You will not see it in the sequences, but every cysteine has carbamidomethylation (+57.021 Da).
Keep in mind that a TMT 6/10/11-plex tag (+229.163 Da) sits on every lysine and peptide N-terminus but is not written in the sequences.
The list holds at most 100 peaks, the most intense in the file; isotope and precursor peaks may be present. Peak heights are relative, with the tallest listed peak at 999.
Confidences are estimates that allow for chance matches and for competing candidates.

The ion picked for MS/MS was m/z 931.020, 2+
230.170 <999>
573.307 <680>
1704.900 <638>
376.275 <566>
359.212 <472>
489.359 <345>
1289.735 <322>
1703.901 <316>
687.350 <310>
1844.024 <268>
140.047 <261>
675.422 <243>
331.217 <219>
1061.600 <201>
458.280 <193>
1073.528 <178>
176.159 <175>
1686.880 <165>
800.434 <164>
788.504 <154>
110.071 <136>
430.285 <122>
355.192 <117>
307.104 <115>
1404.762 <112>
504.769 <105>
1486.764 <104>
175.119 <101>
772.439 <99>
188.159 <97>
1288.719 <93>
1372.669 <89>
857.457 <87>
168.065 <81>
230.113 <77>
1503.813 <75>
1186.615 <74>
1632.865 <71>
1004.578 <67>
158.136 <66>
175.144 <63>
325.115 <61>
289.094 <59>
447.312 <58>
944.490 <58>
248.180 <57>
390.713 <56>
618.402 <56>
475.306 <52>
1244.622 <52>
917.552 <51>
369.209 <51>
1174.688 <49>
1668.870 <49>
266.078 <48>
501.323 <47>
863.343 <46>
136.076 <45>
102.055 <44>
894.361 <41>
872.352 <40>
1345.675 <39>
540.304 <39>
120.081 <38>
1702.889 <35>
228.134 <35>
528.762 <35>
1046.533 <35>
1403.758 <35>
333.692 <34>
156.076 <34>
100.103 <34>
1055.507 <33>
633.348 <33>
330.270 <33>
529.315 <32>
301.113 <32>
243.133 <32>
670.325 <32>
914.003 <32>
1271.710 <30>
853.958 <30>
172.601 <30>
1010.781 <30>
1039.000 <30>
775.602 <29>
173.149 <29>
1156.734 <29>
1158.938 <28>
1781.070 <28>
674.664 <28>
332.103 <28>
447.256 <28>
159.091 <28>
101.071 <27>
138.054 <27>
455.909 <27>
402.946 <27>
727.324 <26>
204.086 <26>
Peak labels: y1 +K (376.28), y2 +L (489.36), y3 +E (618.40), y4 +G (675.42), y5 +I (788.50), y6 +E (917.55), y7 +S (1004.58), y8 +G (1061.60), y9 +L (1174.69), y10 +N (1288.72), y11 +D (1403.76), b1 +E (359.21), b2 +V (458.28), b3 +D (573.31), b4 +N (687.35), b5 +L (800.43), b6 +G (857.46), b7 +S (944.49), b8 +E (1073.53), b9 +I (1186.62), b11 +GE (1372.67), y10-NH3 (1271.71), b4-NH3 (670.33), b8-H2O (1055.51), a1 (331.22), a2 (430.29), a5 (772.44), int NL (228.13), int EI (243.13), imm(E) (102.06), cleaved tag (230.17)
First choice: EVDNLGSEIGELK
Confidence: 99%
PTMs: only the fixed ones | Theoretical neutral mass: 1860.0246 Da | Bond coverage: 12 of 12 | Precursor neutral mass: 1860.025 Da | Order not shown by the fragments: none

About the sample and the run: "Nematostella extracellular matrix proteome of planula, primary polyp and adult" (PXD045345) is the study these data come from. The sample originates from Nematostella vectensis. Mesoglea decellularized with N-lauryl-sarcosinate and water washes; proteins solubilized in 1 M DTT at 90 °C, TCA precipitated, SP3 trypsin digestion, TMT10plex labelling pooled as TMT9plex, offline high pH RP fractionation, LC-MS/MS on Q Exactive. The sample: material: decellularized mesoglea (extracellular matrix). Digestion was done with trypsin. Run on Q Exactive.